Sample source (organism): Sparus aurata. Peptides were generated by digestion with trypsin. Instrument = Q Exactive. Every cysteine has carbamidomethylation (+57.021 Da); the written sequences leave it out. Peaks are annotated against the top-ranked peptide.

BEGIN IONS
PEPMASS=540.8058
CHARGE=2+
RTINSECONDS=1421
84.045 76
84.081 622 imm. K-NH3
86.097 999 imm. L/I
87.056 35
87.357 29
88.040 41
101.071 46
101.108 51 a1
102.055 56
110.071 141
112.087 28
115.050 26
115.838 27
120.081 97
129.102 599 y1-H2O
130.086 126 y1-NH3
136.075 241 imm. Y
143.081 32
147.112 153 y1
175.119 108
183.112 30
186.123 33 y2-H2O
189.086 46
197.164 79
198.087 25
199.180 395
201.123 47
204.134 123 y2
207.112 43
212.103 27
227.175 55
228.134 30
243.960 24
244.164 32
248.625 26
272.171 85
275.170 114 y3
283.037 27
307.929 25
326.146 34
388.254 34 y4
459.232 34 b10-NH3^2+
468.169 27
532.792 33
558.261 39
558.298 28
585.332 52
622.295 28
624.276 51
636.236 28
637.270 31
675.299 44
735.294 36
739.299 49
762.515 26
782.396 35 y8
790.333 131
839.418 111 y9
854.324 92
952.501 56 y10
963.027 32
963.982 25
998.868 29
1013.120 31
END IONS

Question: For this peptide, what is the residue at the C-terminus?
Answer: Lysine, K.

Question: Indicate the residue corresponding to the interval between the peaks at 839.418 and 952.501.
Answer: With a residue mass of 113.084, leucine or isoleucine (L/I) matches the gap of 113.083.

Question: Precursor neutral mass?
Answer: The neutral mass is 1079.597 Da, from (m/z − 1.00728) × 2.

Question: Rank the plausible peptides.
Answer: KLGSGSYLAGK, 99%

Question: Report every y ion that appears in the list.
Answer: y1, y2, y3, y4, y8, y9 and y10.